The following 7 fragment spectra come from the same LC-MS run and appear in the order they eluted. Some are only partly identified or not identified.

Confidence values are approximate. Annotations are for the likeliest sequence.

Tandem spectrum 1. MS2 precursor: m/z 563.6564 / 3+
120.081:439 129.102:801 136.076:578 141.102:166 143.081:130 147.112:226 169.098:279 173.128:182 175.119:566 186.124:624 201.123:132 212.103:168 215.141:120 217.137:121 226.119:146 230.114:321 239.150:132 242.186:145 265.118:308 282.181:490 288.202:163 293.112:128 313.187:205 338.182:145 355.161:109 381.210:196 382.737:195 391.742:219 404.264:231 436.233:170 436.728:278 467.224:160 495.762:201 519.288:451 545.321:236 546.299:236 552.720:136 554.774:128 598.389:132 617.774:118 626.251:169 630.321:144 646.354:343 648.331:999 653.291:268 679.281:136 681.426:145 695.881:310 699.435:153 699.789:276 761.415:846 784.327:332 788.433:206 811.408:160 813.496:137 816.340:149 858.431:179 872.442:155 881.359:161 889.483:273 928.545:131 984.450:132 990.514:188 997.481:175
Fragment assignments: y1 +R 175.119; y3 +TK 404.264; y4 +D 519.288; y5 +E 648.331; y6 +L 761.415; y6++ 381.210; y7 +Q 889.483; y8 +T 990.514; y8++ 495.762; y11++ +SLT 646.354; y12++ +V 695.881; b5 598.389; b6 +T 699.435; b8 +TQ 928.545; y5-H2O 630.321; y7-NH3 872.442; y7-H2O++ 436.233; y7-NH3++ 436.728; b2-NH3 282.181; b2-H2O++ 141.102; b6-H2O 681.426; b7-H2O++ 391.742; int SL-CO 173.128; int SL 201.123; int TQ-H2O 212.103; int LT 215.141; int TQ 230.114
Match: [Carbamidomethyl]-IKVSLTTQLEDTKR, 50%; IK[Carbamidomethyl]VSLTTQLEDTKR, 20%
Localization is not certain.
Observed mass: 1687.947 Da

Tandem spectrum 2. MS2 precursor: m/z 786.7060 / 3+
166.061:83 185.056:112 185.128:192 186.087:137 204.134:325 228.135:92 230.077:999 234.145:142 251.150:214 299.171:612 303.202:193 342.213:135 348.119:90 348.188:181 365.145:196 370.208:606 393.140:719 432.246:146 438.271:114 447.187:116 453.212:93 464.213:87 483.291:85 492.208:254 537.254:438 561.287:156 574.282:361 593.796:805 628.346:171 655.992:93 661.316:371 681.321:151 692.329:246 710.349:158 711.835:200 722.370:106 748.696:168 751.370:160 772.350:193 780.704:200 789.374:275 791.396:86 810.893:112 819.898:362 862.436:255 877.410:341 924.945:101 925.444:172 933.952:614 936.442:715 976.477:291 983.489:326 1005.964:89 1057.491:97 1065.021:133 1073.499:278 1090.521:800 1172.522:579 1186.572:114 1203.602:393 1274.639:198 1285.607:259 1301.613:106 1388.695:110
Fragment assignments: y2 +SK 234.145; y3 +N 348.188; y5 +PE 574.282; y6 +S 661.316; y7 +Q 789.374; y8 +F 936.442; y9 +H 1073.499; y9++ 537.254; y10++ +I 593.796; y11 +D 1301.613; y13++ +TV 751.370; y14++ +H 819.898; y15++ +D 877.410; y16++ +L 933.952; y17++ +V 983.489; y17+++ 655.992; y18++ +Y 1065.021; y18+++ 710.349; b2 +N[Deamidated]N 230.077; b3 +Y 393.140; b4 +V 492.208; b9 1057.491; b10 +D 1172.522; b11 +I 1285.607; b12++ +H 711.835; b17++ 1005.964; y7-NH3 772.350; y12-NH3++ 692.329; y14-H2O++ 810.893; y16-H2O++ 924.945; y16-NH3++ 925.444; a3 365.145; a4 464.213; precursor-H2O+++ 780.704; int IH 251.150; int DHTV 453.212
Match: N[Deamidated]NYVLDHTVDIHFQSPENSK, 60%; NN[Deamidated]YVLDHTVDIHFQSPENSK, 35%
Localization is not certain.
Source protein: Apolipophorin (PSYICH_LOCUS3168, A0A9P0CET2)
Taxon: Psylliodes chrysocephalus
Observed mass: 2357.096 Da

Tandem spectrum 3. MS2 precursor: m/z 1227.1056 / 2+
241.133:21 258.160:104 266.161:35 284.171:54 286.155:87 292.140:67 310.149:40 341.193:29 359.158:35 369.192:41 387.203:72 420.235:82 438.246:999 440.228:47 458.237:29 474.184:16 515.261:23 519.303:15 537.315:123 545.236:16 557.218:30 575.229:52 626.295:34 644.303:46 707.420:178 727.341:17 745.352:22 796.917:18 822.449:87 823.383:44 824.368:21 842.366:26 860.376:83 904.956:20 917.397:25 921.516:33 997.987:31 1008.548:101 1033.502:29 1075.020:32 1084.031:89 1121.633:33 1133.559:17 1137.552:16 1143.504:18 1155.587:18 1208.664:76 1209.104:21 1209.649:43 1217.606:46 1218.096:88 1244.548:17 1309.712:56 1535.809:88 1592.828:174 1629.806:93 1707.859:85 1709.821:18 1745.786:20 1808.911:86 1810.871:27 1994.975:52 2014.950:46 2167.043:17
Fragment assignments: y2 +HK 284.171; y3 +G 341.193; y4 +P 438.246; y5 +V 537.315; y7 +GL 707.420; y8 +D 822.449; y9 +V 921.516; y10 +S 1008.548; y11 +L 1121.633; y12 +S 1208.664; y13 +T 1309.712; y15 +PE 1535.809; y16 +G 1592.828; y16++ 796.917; y17 +D 1707.859; y18 +T 1808.911; y18++ 904.956; y20 +GE 1994.975; y20++ 997.987; y21++ +A 1033.502; y22 +T 2167.043; y22++ 1084.031; y23++ +V 1133.559; b2 +WV 286.155; b3 +T 387.203; b4 +A 458.237; b5 +G 515.261; b6 +E 644.303; b7 +T 745.352; b8 +D 860.376; b9 +G 917.397; b11 +PE 1143.504; b12 +T 1244.548; b17 1745.786; b20 +GLV 2014.950; y2-H2O 266.161; y4-H2O 420.235; y22-H2O++ 1075.020; b3-H2O 369.192; b4-H2O 440.228; b6-H2O 626.295; b7-H2O 727.341; b8-H2O 842.366; a2 258.160; precursor-H2O++ 1217.606; precursor-NH3++ 1218.096; int PGH 292.140; int TAGE 359.158
Match: WVTAGETDGPETSLSVDGLVPGHK isolated at M+1, 99%
Theoretical neutral mass: 2451.1918 Da
Source protein: non-specific serine/threonine protein kinase (PSYICH_LOCUS4557, A0A9P0CR31)
Taxon: Psylliodes chrysocephalus
Observed mass: 2452.197 Da (M+1 peak)

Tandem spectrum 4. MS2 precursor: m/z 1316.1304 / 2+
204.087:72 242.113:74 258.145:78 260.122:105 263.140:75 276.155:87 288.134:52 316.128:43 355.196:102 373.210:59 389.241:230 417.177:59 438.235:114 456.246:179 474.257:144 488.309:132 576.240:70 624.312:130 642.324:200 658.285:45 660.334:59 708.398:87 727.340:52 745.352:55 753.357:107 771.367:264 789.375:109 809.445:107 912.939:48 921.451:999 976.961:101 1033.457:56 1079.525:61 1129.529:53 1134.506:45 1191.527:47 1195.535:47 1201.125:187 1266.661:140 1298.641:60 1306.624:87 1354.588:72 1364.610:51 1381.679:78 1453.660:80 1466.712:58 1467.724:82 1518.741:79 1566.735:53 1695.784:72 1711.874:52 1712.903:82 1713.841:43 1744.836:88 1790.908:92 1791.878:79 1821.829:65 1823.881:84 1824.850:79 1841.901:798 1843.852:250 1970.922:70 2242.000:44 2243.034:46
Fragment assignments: y2 +EK 276.155; y3 +L 389.241; y4 +V 488.309; y6 +GY 708.398; y7 +T 809.445; y12 1266.661; y13 +D 1381.679; y14 +H 1518.741; y16 +PE 1744.836; y17 +P 1841.901; y17++ 921.451; y18 +E 1970.922; y20++ +TW 1129.529; b3 +SAT 260.122; b4 +L 373.210; b5 +T 474.257; b6 +W 660.334; b7 +E 789.375; b12 1364.610; b17 1821.829; b21 2242.000; y2-H2O 258.145; y17-H2O 1823.881; y17-NH3 1824.850; y17-NH3++ 912.939; y18-H2O++ 976.961; b3-H2O 242.113; b4-H2O 355.196; b5-H2O 456.246; b6-H2O 642.324; b7-H2O 771.367; precursor-H2O++ 1306.624; int YV 263.140; int TW 288.134; int WE 316.128; int TWE 417.177; int PPEHD 576.240
Match: SATLTWEPPEHDGGTEITGYVLEK isolated at M+1, 99%
Theoretical neutral mass: 2629.2548 Da
Source protein: Titin (PSYICH_LOCUS13790, A0A9P0D7V0)
Taxon: Psylliodes chrysocephalus
Observed mass: 2630.246 Da (M+1 peak)

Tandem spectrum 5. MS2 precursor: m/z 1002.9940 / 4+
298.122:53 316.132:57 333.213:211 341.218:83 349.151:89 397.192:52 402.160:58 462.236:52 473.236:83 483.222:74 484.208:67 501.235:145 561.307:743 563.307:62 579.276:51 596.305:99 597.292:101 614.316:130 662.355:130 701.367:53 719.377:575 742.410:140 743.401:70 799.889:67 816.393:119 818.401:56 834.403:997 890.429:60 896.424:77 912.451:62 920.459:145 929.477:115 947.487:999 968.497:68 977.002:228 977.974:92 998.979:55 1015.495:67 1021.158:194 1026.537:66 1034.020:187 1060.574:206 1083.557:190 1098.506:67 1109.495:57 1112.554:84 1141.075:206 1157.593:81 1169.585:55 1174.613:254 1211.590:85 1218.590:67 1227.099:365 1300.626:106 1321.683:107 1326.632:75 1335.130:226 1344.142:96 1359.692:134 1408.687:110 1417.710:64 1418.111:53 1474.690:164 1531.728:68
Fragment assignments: y3 +SVK 333.213; y5 +PM 561.307; y6 +T 662.355; y7 +G 719.377; y8 +D 834.403; y9 +L 947.487; y10 +L 1060.574; y11 +N 1174.613; y12 +F 1321.683; b4 402.160; b5 +V 501.235; b6 +L 614.316; b7 +K 742.410; b11 1112.554; b15++ 799.889; b17++ +QL 920.459; b18++ +L 977.002; b19++ +N 1034.020; b20++ +V 1083.557; b21++ +D 1141.075; b22++ +G 1169.585; b23++ +D 1227.099; b23+++ 818.401; b24++ +F 1300.626; b25++ +S 1344.142; b25+++ 896.424; b27++ +FN 1474.690; b28+++ +L 1021.158; y7-H2O 701.367; y8-H2O 816.393; y9-H2O 929.477; y11-NH3 1157.593; b5-H2O 483.222; b5-NH3 484.208; b6-H2O 596.305; b6-NH3 597.292; b18-NH3++ 968.497; b23-NH3++ 1218.590; b25-H2O++ 1335.130; a5 473.236; int PMS-H2O 298.122; int PMS 316.132; int LLN 341.218; int SFN 349.151; int SFNL 462.236
Match: TENGVLKPGTDKENDQLLNVDGDFSFNLLDGTPMSVK isolated at M+1, 99%
Theoretical neutral mass: 4006.9470 Da
Source protein: Uncharacterized protein (PSYICH_LOCUS6101, A0A9P0CME9)
Taxon: Psylliodes chrysocephalus
Observed mass: 4007.947 Da (M+1 peak)

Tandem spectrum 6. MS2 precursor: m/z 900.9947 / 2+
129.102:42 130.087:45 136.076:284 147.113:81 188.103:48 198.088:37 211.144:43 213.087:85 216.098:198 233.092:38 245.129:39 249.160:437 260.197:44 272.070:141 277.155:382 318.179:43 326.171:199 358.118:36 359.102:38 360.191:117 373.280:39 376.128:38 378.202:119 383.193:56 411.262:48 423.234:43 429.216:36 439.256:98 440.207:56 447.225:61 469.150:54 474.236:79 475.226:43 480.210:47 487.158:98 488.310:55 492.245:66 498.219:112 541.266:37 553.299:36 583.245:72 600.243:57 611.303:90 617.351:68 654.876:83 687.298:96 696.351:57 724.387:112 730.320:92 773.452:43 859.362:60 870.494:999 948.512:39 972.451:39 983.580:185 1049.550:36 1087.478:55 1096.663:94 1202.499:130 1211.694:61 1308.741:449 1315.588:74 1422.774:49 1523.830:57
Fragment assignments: y1 +K 147.113; y2 +I 260.197; y3 +L 373.280; y4 +D 488.310; y5 +E 617.351; y8 +PGV 870.494; y9 +L 983.580; y10 +L 1096.663; y11 +D 1211.694; y12 +P 1308.741; y12++ 654.876; y13 +N 1422.774; y14 +T 1523.830; b2 +YL 277.155; b3 +T 378.202; b4 +N 492.245; y1-H2O 129.102; y1-NH3 130.087; b3-H2O 360.191; b4-H2O 474.236; b6-NH3 687.298; a2 249.160; int TN-CO 188.103; int TN-H2O 198.088; int LP 211.144; int PD 213.087; int TN 216.098; int PDL 326.171; int PGVE 383.193; int PDLL 439.256; int PGVED 498.219; int PGVEDL 611.303; Imm-Y 136.076
Match: YLTNPDLLPGVEDLIK isolated at M+1, 99%
Theoretical neutral mass: 1798.9717 Da
Source protein: pseudouridine 5'-phosphatase (PSYICH_LOCUS12930, A0A9P0D4I1)
Taxon: Psylliodes chrysocephalus
Observed mass: 1799.975 Da (M+1 peak)

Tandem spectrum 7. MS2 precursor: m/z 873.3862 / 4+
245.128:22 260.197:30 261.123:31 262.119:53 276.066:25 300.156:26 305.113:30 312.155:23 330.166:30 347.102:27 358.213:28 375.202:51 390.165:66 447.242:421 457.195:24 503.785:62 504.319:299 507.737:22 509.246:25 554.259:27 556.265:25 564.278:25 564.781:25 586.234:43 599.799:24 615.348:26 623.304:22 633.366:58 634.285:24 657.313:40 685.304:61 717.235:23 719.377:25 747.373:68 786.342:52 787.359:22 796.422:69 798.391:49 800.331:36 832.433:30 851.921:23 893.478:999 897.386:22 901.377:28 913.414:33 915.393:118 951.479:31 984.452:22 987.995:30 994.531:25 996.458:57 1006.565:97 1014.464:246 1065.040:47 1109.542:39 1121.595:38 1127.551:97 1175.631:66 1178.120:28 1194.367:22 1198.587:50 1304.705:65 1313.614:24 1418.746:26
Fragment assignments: y2 +LK 260.197; y4 +PF 504.319; y5 +E 633.366; y6 +Y 796.422; y7 +P 893.478; y7++ 447.242; y8 +I 1006.565; y8++ 503.785; b3 +LTD 330.166; b5 +PE 556.265; b6 +T 657.313; b8 +EE 915.393; b9 +V 1014.464; b10 +L 1127.551; b11 +A 1198.587; b12 +D 1313.614; y5-H2O 615.348; b3-H2O 312.155; b8-H2O 897.386; b9-H2O 996.458; b10-H2O 1109.542; int PF 245.128; int PY 261.123; int DC[Carbamidomethyl] 276.066; int LAD 300.156; int ADC[Carbamidomethyl] 347.102; int PFL 358.213; int PYE 390.165; int PETE 457.195; int PETEE 586.234; int PYEPF 634.285; int PETEEV 685.304; int PYEPFL 747.373
Match: LTDPETEEVLADC[Carbamidomethyl]MGQEDDDGYIPYEPFLK isolated at M+1, 95%
Theoretical neutral mass: 3488.5163 Da
Source protein: Myosin light chain alkali (PSYICH_LOCUS12988, A0A9P0GK47)
Taxon: Psylliodes chrysocephalus
Observed mass: 3489.516 Da (M+1 peak)

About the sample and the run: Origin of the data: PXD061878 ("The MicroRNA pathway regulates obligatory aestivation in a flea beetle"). Biological source: Psylliodes chrysocephalus. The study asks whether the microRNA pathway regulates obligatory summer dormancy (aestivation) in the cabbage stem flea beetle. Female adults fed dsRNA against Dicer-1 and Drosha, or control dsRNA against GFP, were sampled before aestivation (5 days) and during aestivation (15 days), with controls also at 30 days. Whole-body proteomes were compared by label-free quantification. Whole bodies of four females pooled, urea/thiourea extraction, chloroform/methanol precipitation, trypsin digestion in RapiGest, C18 StageTip cleanup; nano-LC reversed phase on Q Exactive HF, data-dependent top-10 HCD, label-free quantification in MaxQuant. Experimental condition: material: whole body, adult females (pool of 4). Digestion: trypsin. Fragmentation = HCD.